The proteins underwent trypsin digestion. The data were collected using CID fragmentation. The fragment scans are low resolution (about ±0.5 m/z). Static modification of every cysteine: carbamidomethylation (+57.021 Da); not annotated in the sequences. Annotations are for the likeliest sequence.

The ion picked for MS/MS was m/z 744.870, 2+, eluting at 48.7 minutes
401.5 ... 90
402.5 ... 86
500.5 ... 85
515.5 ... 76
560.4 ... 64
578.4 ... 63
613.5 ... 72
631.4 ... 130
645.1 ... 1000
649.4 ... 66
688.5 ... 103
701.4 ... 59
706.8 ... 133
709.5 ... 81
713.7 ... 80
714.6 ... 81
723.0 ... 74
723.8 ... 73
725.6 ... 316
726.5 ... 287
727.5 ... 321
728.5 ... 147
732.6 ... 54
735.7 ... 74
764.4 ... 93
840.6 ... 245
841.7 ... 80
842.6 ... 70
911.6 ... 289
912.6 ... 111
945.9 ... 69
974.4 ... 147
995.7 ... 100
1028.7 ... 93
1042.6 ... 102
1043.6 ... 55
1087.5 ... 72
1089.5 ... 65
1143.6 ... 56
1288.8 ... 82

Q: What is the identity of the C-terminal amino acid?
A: R, arginine.

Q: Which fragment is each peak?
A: {"y4": 515.5, "y6 +PL": 725.6, "y7 +D": 840.6, "y8 +A": 911.6, "y9 +M": 1042.6, "y10 +T": 1143.6, "b5": 578.4, "b6 +A": 649.4, "b7 +D": 764.4, "b9 +PL": 974.4, "b10 +L": 1087.5, "b5-H2O": 560.4, "b6-H2O": 631.4, "y7 13C": 841.7, "y8 13C": 912.6, "y9 13C": 1043.6}

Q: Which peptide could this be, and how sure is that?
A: TDETMADPLLLNR
Estimated probability: 99%

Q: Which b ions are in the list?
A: b5, b6, b7, b9 and b10.

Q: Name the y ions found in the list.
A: y4, y6, y7, y8, y9 and y10.

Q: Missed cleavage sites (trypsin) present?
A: Zero.